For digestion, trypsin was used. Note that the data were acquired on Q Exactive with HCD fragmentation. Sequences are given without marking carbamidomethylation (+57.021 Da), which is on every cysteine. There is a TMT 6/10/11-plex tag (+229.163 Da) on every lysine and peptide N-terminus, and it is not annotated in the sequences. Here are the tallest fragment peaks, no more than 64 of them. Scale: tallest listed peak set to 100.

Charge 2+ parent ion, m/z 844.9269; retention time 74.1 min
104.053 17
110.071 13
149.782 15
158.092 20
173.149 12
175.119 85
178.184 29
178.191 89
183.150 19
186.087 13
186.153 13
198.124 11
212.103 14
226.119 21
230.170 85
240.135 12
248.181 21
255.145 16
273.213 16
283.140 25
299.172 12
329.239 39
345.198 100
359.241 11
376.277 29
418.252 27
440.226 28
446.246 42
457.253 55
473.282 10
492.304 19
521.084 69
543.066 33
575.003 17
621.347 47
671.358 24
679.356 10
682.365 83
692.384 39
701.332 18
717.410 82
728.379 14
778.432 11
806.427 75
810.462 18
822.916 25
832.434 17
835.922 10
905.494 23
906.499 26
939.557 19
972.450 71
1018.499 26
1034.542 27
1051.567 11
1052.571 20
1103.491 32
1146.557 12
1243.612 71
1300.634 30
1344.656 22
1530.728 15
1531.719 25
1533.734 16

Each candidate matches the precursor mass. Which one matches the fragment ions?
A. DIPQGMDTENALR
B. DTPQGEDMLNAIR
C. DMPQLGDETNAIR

DTPQGEDMLNAIR (B).

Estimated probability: 99%
Ion assignments: 175.119 = y1; 359.241 = y3; 473.282 = y4; 717.410 = y6; 832.434 = y7; 1018.499 = y9; 1146.557 = y10; 1243.612 = y11; 1344.656 = y12; 345.198 = b1; 446.246 = b2; 671.358 = b4; 728.379 = b5; 972.450 = b7; 1103.491 = b8; 158.092 = y1-NH3; 418.252 = a2; 835.922 = p-H2O 2+; 283.140 = int. PQG; 299.172 = int. LNA; 104.053 = immonium M; 230.170 = whole tag